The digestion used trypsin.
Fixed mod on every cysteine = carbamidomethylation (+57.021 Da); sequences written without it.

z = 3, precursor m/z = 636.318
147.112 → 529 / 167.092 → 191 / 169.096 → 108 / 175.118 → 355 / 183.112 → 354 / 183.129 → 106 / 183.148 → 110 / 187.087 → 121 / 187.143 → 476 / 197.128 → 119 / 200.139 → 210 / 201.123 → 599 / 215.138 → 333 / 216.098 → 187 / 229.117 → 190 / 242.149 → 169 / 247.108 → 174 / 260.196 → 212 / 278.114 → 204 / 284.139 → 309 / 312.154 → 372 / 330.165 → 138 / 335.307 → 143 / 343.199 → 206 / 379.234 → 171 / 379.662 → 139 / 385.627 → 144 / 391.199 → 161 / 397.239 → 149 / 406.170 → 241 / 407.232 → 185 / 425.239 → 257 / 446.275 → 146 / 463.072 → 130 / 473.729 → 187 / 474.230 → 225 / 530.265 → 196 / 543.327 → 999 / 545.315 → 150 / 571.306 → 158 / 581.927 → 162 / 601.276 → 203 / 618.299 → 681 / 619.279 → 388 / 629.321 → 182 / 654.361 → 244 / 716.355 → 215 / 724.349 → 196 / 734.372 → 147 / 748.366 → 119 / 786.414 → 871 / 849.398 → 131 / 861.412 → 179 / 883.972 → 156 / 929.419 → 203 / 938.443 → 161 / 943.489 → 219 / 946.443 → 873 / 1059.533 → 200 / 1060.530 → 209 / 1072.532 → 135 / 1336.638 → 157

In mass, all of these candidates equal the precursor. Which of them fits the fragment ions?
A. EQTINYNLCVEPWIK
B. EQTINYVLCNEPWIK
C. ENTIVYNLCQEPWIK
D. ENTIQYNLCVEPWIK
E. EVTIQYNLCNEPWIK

The answer is E.

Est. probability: 99%
Ions assigned: 147.112 y1 +K, 260.196 y2 +I, 446.275 y3 +W, 543.327 y4 +P, 786.414 y6 +NE, 946.443 y7 +C, 473.729 y7(2+), 1059.533 y8 +L, 530.265 y8(2+), 1336.638 y10 +YN, 229.117 b2 +EV, 330.165 b3 +T, 571.306 b5 +IQ, 734.372 b6 +Y, 654.361 y5-H2O, 929.419 y7-NH3, 724.349 y11-NH3(2+), 312.154 b3-H2O, 425.239 b4-H2O, 716.355 b6-H2O, 943.489 b8-H2O, 201.123 a2, 187.143 int TI-CO, 197.128 int TI-H2O, 215.138 int TI, 242.149 int IQ, 278.114 int YN, 284.139 int PW, 343.199 int TIQ, 391.199 int YNL, 406.170 int QYN, 1060.530 y8 M+1